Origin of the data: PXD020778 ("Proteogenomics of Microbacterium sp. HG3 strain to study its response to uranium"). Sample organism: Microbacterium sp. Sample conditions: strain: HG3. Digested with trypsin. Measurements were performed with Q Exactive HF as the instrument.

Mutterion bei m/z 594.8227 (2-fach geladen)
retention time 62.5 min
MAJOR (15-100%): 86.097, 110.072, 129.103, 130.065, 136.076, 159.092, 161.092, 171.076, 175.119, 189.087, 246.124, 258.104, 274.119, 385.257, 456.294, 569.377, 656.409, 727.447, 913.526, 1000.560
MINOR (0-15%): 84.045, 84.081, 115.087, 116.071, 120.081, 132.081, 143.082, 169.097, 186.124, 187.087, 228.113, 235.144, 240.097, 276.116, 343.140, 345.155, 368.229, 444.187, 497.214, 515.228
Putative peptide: TSSWASIAPLR (confidence 99%)
PTMs: none; Monoisotopic mass: 1187.6299 Da; Mass error: +0.8 ppm; Matched intensity: 71%
Peak annotations:
mz,ion
86.097,L/I immonium
159.092,W immonium
161.092,a2
169.097,int AP
171.076,b2-18
175.119,y1
189.087,b2
246.124,int SW-28
274.119,int SW
276.116,b3
345.155,int SWA
368.229,y3-17
385.257,y3
444.187,b4-18
456.294,y4
515.228,b5-18
569.377,y5
656.409,y6
727.447,y7
913.526,y8
1000.560,y9